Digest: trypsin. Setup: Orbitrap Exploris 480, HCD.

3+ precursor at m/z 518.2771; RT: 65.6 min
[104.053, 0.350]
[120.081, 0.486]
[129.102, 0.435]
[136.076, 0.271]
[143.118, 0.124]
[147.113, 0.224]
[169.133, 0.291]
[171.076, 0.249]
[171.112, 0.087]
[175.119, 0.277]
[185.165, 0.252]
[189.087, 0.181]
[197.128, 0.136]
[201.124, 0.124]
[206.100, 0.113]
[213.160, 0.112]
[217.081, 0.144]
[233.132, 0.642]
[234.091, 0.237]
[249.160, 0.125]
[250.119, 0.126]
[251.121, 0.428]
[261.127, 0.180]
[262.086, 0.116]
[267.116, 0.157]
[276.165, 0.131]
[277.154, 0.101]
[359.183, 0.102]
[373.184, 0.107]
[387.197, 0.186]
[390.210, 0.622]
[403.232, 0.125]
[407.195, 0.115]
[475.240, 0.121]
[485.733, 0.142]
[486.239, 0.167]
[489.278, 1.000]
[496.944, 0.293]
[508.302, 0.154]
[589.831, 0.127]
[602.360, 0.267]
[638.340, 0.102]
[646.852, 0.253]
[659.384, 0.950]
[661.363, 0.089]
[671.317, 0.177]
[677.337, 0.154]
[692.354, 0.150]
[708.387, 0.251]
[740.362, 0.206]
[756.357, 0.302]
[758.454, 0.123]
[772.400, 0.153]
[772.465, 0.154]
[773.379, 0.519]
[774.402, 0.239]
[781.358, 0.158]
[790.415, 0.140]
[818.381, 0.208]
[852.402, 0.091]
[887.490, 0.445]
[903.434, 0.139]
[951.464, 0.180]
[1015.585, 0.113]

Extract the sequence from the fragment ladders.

Precursor (3+) at m/z 518.2771: neutral mass 1551.809 Da.

y series | from C-terminus | start H2O + H+ (19.018):
y1 175.119: +156.101 = R
y2 276.165: +101.046 = T
y3 390.210: +114.045 = N
y4 489.278: +99.068 = V
y5 602.360: +113.082 = L/I
y6 659.384: +57.024 = G
y7 772.465: +113.081 = L/I
y8 887.490: +115.025 = D
y9 1015.585: +128.095 = K
Going from the last y ion to the whole peptide (MH+): 537.23 = a stretch that the mass alone does not identify

Stepping through the b ions from the N-terminus, beginning from a proton (1.007):
b2 261.127: +260.120 = a gap (could be L/I + M(+15.99), or P + Y, in either order)
b(n) 781.358: +520.231 = a stretch that the mass alone does not identify
b(n) 951.464: +170.106 = a gap (could be A + V, or G + L/I, in either order)

From b 261.127, y 1015.585 and the neutral mass: 277.11 = a gap (could be N + Y, in either order)

What the steps support is [260.120 Da][277.11 Da]KDLGLVNTR; they leave the rest open. L stands for leucine or isoleucine, which have the same mass.

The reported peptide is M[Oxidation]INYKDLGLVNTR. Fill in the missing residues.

- M[Oxidation]I: calculated 260.119, observed 260.120
- NY: calculated 277.106, observed 277.11
Its calculated mass is 1551.808 Da, and the precursor gives 1551.809.

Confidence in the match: 99%
What each peak is:
| m/z | ion |
|---|---|
| 489.278 | y4 |
| 659.384 | y6 |
| 233.132 | a2 |
| 390.210 | y3 |
| 887.490 | y8 |
| 104.053 | imm. M |
| 496.944 | p-CH4SO+++ |
| 175.119 | y1 |
| 136.076 | imm. Y |
| 602.360 | y5 |
| 646.852 | y11++ |
| 185.165 | int. LV-CO |
| 261.127 | b2 |
| 951.464 | b8 |
| 781.358 | b6 |
| 772.465 | y7 |
| 508.302 | y9++ |
| 197.128 | b2-CH4SO |
| 276.165 | y2 |
| 589.831 | y10++ |
| 143.118 | int. LG-CO |
| 407.195 | int. YKD |
| 1015.585 | y9 |
| 213.160 | int. LV |
| 373.184 | y3-NH3 |
| 638.340 | y11-NH3++ |
| 171.112 | int. LG |